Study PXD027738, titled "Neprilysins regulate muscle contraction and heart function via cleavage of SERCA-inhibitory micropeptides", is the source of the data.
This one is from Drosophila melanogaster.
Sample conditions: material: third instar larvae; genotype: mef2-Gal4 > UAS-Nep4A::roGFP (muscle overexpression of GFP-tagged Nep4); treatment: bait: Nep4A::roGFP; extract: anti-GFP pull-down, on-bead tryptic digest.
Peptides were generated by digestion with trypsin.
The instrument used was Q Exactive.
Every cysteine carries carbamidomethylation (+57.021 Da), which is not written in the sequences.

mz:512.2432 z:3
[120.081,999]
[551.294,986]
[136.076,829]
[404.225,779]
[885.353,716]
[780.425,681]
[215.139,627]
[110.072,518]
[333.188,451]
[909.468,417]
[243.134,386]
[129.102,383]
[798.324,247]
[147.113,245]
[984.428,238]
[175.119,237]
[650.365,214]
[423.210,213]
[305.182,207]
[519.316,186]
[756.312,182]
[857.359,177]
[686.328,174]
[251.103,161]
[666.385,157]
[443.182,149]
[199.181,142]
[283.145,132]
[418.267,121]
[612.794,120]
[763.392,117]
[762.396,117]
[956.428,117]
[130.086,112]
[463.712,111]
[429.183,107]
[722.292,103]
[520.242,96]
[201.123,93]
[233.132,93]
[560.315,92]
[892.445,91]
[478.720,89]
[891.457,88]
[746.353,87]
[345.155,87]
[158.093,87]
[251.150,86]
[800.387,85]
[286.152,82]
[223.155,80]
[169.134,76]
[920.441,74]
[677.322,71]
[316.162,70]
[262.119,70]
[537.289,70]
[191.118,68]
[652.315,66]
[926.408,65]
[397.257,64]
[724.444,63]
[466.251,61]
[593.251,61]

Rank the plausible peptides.
YFRCEEVFAGTR
Probability: 99%

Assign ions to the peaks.
175.119: y1
333.188: y3
404.225: y4
551.294: y5
650.365: y6
612.794: y10++
686.328: y11++
756.312: b5
885.353: b6
443.182: b6++
984.428: b7
158.093: y1-NH3
316.162: y3-NH3
677.322: y11-H2O++
593.251: b9-NH3++
283.145: a2
857.359: a6
956.428: a7
120.081: Imm-F
136.076: Imm-Y